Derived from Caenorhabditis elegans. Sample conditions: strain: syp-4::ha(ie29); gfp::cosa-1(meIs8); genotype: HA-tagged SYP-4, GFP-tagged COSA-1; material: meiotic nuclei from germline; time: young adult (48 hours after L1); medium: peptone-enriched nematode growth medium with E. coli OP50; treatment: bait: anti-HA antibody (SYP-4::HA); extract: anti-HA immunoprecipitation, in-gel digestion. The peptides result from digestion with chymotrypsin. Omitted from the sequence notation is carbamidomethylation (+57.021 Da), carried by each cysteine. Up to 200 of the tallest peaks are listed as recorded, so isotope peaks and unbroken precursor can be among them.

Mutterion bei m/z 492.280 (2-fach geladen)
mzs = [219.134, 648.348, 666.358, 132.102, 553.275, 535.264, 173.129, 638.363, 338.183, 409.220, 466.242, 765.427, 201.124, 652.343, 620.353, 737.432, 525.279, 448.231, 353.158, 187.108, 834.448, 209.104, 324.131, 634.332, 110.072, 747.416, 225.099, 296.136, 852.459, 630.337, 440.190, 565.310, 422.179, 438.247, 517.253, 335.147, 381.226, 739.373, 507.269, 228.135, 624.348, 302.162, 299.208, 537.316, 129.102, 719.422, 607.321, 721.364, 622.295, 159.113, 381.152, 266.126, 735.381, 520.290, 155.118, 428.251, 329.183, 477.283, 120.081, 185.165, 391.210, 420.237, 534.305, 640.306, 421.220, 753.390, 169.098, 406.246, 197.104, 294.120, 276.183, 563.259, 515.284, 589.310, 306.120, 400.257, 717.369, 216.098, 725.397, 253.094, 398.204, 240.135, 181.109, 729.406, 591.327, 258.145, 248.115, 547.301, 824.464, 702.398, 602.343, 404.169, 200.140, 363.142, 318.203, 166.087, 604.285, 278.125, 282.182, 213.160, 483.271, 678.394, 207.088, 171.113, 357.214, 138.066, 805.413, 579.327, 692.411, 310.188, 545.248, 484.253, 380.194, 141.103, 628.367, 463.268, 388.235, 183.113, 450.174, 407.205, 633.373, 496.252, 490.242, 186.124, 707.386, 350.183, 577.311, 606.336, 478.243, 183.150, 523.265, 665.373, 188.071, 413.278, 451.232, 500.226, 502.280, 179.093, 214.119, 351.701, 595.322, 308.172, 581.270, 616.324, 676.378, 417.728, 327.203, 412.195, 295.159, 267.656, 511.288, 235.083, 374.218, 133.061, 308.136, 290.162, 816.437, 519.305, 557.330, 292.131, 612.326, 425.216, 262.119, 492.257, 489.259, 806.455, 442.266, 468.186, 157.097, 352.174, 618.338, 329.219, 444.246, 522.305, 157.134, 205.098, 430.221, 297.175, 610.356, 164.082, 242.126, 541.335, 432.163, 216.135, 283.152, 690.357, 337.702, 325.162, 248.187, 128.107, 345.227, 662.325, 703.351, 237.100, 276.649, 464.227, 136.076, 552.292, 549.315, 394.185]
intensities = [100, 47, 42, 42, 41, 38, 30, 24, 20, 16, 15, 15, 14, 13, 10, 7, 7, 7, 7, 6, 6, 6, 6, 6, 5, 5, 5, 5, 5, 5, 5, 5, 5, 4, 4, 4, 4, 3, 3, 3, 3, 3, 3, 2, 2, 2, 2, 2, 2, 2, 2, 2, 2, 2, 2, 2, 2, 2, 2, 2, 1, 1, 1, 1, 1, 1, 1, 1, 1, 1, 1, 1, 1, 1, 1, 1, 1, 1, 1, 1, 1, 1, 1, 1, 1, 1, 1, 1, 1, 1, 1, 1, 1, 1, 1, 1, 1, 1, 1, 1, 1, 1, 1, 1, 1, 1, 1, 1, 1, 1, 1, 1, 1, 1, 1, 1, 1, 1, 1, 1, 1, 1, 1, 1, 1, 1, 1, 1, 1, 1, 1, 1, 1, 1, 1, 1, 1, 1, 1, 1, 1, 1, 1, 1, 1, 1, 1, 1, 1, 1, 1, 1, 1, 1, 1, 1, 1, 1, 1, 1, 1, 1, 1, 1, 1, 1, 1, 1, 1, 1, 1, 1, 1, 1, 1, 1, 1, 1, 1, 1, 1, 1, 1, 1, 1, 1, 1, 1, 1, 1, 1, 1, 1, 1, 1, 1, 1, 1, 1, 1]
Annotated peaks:
- 132.10: y1 +L
- 219.13: y2 +S
- 318.20: y3 +V
- 201.12: b2 +IS
- 338.18: b3 +H
- 409.22: b4 +A
- 466.24: b5 +G
- 553.28: b6 +S
- 666.36: b7 +L
- 765.43: b8 +V
- 852.46: b9 +S
- 413.28: y4-H2O
- 557.33: y6-H2O
- 628.37: y7-H2O
- 183.11: b2-H2O
- 391.21: b4-H2O
- 448.23: b5-H2O
- 535.26: b6-H2O
- 648.35: b7-H2O
- 747.42: b8-H2O
- 834.45: b9-H2O
- 417.73: b9-H2O^2
- 173.13: a2
- 310.19: a3
- 381.23: a4
- 438.25: a5
- 525.28: a6
- 638.36: a7
- 737.43: a8
- 824.46: a9
- 483.27: p-H2O^2
- 159.11: VS-CO internal
- 169.10: VS-H2O internal
- 181.11: HA-CO internal
- 185.17: LV-CO internal
- 187.11: VS internal
- 197.10: SH-CO internal
- 207.09: SH-H2O internal
- 209.10: HA internal
- 213.16: LV internal
- 216.10: AGS internal
- 225.10: SH internal
- 240.14: GSL-H2O internal
- 258.15: GSL internal
- 266.13: HAG internal
- 278.13: SHA-H2O internal
- 296.14: SHA internal
- 329.18: AGSL internal
- 353.16: SHAG internal
- 357.21: GSLV internal
- 110.07: H immonium
Candidate peptides:
1. ISHAGSLVSL: 0.99
Calculated monoisotopic mass: 982.5447 Da
Bond coverage: 8 of 9
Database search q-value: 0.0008
From protein: Nop domain-containing protein (nol-58, O45012)
Species: Caenorhabditis elegans
Observed mass: 982.545 Da
Order not fixed by the main ion series: I1-S2